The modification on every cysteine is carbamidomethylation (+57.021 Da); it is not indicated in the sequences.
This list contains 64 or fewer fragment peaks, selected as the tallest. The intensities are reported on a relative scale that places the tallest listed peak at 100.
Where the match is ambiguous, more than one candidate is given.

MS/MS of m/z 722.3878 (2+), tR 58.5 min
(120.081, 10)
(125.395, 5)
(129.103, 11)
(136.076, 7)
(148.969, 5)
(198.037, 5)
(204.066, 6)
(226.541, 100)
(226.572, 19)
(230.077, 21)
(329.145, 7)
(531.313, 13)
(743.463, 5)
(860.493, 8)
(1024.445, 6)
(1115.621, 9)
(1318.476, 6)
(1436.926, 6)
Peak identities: 531.313 -> y5, 1115.621 -> y11, 230.077 -> b2, 329.145 -> b3, 129.103 -> y1-18
Leading candidate: DNVTAGILEPTVSK
Estimated confidence: uncertain
Precursor neutral mass: 1442.761 Da

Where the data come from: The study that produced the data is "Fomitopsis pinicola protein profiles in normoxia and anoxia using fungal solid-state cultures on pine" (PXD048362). The material is from Fomitopsis pinicola. The protease used was trypsin. The measurements were made on Orbitrap Exploris 480.